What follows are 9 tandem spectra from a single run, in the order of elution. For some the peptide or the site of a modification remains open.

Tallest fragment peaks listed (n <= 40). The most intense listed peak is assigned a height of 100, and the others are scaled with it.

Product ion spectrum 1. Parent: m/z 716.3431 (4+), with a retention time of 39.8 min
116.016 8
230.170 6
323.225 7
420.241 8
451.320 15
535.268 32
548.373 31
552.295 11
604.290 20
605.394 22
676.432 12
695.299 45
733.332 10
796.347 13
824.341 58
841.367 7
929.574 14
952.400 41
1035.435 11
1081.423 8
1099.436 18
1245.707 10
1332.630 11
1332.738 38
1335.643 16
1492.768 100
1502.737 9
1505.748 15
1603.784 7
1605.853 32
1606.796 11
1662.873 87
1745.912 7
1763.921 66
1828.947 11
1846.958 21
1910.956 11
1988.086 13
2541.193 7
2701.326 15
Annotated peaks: 451.320 is y(1), 548.373 is y(2), 605.394 is y(3), 676.432 is y(4), 929.574 is y(7), 1245.707 is y(9), 1332.738 is y(10), 1492.768 is y(11), 1605.853 is y(12), 1662.873 is y(13), 1763.921 is y(14), 1910.956 is y(15), 420.241 is b(1), 535.268 is b(2), 695.299 is b(3), 824.341 is b(4), 952.400 is b(5), 1099.436 is b(6), 1745.912 is y(14)-H2O, 1846.958 is y(15)-CH4SO, 1081.423 is b(6)-H2O, 1035.435 is b(15)-H2O++, 796.347 is a(4)
Peptide matches:
- [+304.2071]-DDC[+57.0215]EQM[+15.9949]TGLC[+57.0215]SC[+57.0215]RPGVAGPK[+304.2071] [0.99]
Cleavages seen: 16 of 19
Neutral mass: 2861.343 Da
Order not shown by the fragments: C12-R13, P14-V16

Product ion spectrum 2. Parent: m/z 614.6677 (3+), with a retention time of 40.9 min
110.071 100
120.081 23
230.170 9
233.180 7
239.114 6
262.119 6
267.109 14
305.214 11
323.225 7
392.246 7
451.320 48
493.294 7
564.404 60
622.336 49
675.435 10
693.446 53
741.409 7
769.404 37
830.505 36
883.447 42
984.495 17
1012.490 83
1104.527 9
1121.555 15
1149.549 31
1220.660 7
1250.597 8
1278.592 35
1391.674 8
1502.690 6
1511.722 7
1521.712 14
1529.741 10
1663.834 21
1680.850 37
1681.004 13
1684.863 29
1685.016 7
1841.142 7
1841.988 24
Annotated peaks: 451.320 is y(1), 564.404 is y(2), 693.446 is y(3), 830.505 is y(4), 1220.660 is y(7), 392.246 is b(1), 493.294 is b(2), 622.336 is b(3), 769.404 is b(4), 883.447 is b(5), 1012.490 is b(6), 1149.549 is b(7), 1278.592 is b(8), 1391.674 is b(9), 675.435 is y(3)-H2O, 741.409 is a(4), 984.495 is a(6), 1121.555 is a(7), 1250.597 is a(8), 1841.988 is p, 239.114 is int EH-CO, 262.119 is int FN, 267.109 is int EH, 110.071 is immonium H, 120.081 is immonium F, 305.214 is intact tag
Peptide matches:
- [+304.2071]-STEFNEHELK[+304.2071] [0.99]
Cleavages seen: 9 of 9
Neutral mass: 1840.981 Da
Order not shown by the fragments: none

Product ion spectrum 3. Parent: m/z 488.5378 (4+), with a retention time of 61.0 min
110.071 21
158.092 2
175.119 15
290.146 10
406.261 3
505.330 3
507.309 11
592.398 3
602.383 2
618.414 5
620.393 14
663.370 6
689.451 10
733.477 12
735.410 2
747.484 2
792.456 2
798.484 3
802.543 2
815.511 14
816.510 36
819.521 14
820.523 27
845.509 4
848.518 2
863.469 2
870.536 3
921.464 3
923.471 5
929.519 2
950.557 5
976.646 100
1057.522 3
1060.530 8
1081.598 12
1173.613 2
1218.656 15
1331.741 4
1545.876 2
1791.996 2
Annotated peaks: 175.119 is y(1), 290.146 is y(2), 950.557 is y(5), 1081.598 is y(6), 1218.656 is y(7), 1331.741 is y(8), 1545.876 is y(10), 406.261 is b(1), 507.309 is b(2), 620.393 is b(3), 733.477 is b(4), 870.536 is b(5), 158.092 is y(1)-NH3, 602.383 is b(3)-H2O, 592.398 is a(3), 792.456 is int MLK[+304.2071]D, 110.071 is immonium H
Peptide matches:
- [+304.2071]-TTLLHMLK[+304.2071]DDR [0.99]
Cleavages seen: 8 of 10
Neutral mass: 1950.122 Da
Order not shown by the fragments: L7-D9

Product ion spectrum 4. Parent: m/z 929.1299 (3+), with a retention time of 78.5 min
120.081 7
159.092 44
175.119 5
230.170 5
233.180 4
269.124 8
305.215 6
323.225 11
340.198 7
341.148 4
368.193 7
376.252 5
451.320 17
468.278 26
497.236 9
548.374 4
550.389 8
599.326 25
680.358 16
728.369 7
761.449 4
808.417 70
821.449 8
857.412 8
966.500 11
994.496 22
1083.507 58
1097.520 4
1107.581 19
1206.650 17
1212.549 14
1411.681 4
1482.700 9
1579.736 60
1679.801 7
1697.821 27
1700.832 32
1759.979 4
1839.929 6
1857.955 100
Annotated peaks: 175.119 is y(1), 599.326 is y(7), 728.369 is y(8), 857.412 is y(9), 1083.507 is y(11), 1212.549 is y(12), 1579.736 is y(17), 468.278 is b(1), 680.358 is b(3), 808.417 is b(4), 994.496 is b(5), 1107.581 is b(6), 1206.650 is b(7), 966.500 is a(5), 269.124 is int PGGG, 341.148 is int PDQ, 368.193 is int PGGGV, 497.236 is int PGGGVE, 159.092 is immonium W, 305.215 is intact tag
Peptide matches:
- [+304.2071]-YPDQWIVPGGGVEPEEEPGGAAAR [0.99]
Cleavages seen: 12 of 23
Neutral mass: 2784.368 Da
Order not shown by the fragments: P2-D3, P8-V12, P14-E15, P18-A23

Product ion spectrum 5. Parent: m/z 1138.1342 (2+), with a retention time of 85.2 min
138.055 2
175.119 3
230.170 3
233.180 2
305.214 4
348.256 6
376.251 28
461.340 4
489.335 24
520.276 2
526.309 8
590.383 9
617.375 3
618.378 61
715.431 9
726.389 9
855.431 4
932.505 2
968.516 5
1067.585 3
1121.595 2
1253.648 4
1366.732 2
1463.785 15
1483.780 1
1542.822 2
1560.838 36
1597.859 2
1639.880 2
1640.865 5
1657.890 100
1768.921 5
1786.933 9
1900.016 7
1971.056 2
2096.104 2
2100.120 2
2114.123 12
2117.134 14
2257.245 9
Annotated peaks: 175.119 is y(1), 526.309 is y(4), 726.389 is y(6), 855.431 is y(7), 968.516 is y(8), 1067.585 is y(9), 1253.648 is y(11), 1366.732 is y(12), 1463.785 is y(13), 1560.838 is y(14), 1657.890 is y(15), 1786.933 is y(16), 1900.016 is y(17), 376.251 is b(1), 489.335 is b(2), 618.378 is b(3), 715.431 is b(4), 1121.595 is y(10)-NH3, 1542.822 is y(14)-H2O, 1639.880 is y(15)-H2O, 1640.865 is y(15)-NH3, 1768.921 is y(16)-H2O, 348.256 is a(1), 461.340 is a(2), 590.383 is a(3), 520.276 is int PPPLD, 305.214 is intact tag
Peptide matches:
- [+304.2071]-AIEPPPLDAVIEAEHTLR [0.99]
Cleavages seen: 13 of 17
Neutral mass: 2274.254 Da
Order not shown by the fragments: D8-A9, A13-E14, H15-L17

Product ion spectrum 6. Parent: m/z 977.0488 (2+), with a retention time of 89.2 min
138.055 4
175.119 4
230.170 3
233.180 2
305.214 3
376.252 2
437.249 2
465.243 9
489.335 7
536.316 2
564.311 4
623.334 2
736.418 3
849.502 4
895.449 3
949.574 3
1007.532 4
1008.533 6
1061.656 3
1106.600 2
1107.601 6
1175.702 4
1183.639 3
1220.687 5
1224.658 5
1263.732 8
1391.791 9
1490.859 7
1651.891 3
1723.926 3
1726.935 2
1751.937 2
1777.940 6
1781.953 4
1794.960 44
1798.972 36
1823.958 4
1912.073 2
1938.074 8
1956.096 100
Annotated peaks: 175.119 is y(1), 465.243 is b(1), 564.311 is b(2), 736.418 is y(13)-NH3++, 437.249 is a(1), 536.316 is a(2), 305.214 is intact tag
Peptide matches:
- [+304.2071]-C[+57.0215]VQSNIVLLTQAFR [0.60]
- something unlisted [0.40]
Neutral mass: 1952.083 Da

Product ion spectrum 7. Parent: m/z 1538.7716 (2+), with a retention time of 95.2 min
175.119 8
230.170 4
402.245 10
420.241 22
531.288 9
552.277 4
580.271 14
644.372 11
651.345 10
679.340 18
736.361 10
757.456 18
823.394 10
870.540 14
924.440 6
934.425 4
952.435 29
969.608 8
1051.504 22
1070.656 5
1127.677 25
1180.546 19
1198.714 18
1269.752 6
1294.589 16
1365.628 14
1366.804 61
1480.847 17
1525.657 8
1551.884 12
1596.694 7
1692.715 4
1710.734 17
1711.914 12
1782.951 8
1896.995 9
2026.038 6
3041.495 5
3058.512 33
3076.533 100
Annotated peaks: 175.119 is y(1), 402.245 is y(3), 531.288 is y(4), 644.372 is y(5), 757.456 is y(6), 870.540 is y(7), 969.608 is y(8), 1070.656 is y(9), 1127.677 is y(10), 1198.714 is y(11), 1269.752 is y(12), 1366.804 is y(13), 1480.847 is y(14), 1551.884 is y(15), 1711.914 is y(16), 1782.951 is y(17), 1896.995 is y(18), 2026.038 is y(19), 420.241 is b(1), 580.271 is b(2), 679.340 is b(3), 736.361 is b(4), 823.394 is b(5), 952.435 is b(6), 1051.504 is b(7), 1180.546 is b(8), 1294.589 is b(9), 1365.628 is b(10), 1525.657 is b(11), 1596.694 is b(12), 1710.734 is b(13), 934.425 is b(6)-H2O, 1692.715 is b(13)-H2O, 552.277 is a(2), 651.345 is a(3), 924.440 is a(6), 3076.533 is p
Peptide matches:
- [+304.2071]-DC[+57.0215]VGSEVENAC[+57.0215]ANPAAGTVILLENLR [0.99]
Cleavages seen: 24 of 25
Neutral mass: 3075.529 Da
Order not shown by the fragments: N24-L25

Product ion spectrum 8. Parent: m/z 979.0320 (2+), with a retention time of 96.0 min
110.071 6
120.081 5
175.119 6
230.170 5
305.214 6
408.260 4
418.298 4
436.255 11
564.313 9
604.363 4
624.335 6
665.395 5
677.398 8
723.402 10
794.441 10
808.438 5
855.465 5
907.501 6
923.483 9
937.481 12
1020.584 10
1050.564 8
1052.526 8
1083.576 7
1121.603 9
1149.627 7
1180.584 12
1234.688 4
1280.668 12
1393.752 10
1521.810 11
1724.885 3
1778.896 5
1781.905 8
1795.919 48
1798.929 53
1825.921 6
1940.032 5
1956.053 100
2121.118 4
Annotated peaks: 175.119 is y(1), 907.501 is y(8), 1020.584 is y(9), 1149.627 is y(10), 1280.668 is y(11), 1393.752 is y(12), 1521.810 is y(13), 436.255 is b(1), 564.313 is b(2), 677.398 is b(3), 808.438 is b(4), 937.481 is b(5), 1050.564 is b(6), 1121.603 is b(7), 1234.688 is b(8), 408.260 is a(1), 305.214 is intact tag
Peptide matches:
- [+304.2071]-MQLMELAILNGTYR [0.99]
Cleavages seen: 9 of 13
Neutral mass: 1956.049 Da
Order not shown by the fragments: L9-Y13

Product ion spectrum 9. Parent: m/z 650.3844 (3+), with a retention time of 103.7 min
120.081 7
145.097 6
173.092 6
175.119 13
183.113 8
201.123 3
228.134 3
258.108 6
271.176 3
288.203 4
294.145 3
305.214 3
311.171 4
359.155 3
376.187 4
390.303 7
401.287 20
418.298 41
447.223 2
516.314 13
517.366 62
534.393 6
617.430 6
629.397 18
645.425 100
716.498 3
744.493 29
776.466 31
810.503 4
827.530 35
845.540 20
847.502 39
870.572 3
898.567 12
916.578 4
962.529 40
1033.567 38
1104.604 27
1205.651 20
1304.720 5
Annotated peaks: 175.119 is y(1), 288.203 is y(2), 401.287 is y(3), 516.314 is y(4), 629.397 is y(5), 776.466 is y(6), 847.502 is y(7), 962.529 is y(8), 1033.567 is y(9), 1104.604 is y(10), 1205.651 is y(11), 1304.720 is y(12), 418.298 is b(1), 517.366 is b(2), 645.425 is b(3), 744.493 is b(4), 845.540 is b(5), 916.578 is b(6), 271.176 is y(2)-NH3, 827.530 is b(5)-H2O, 898.567 is b(6)-H2O, 390.303 is a(1), 617.430 is a(3), 716.498 is a(4), 145.097 is int TA-CO, 173.092 is int TA, 183.113 is int VT-H2O, 201.123 is int VT, 228.134 is int VQ, 258.108 is int AAD, 359.155 is int TAAD, 376.187 is int FLD, 447.223 is int DAFL, 120.081 is immonium F, 305.214 is intact tag
Peptide matches:
- [+304.2071]-IVQVTAADAFLDLIR [0.99]
Cleavages seen: 14 of 14
Neutral mass: 1948.131 Da
Order not shown by the fragments: none

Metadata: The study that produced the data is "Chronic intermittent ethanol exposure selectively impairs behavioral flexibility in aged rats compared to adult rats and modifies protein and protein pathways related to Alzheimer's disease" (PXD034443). The sample under study is from Rattus norvegicus. Sample conditions: material: hippocampus; time: aged (70 weeks old at start); tmt mix: ethanol gavage and water gavage rats; fraction: 18. Cleaved with trypsin. The experiment used Q Exactive HF as its mass spectrometer.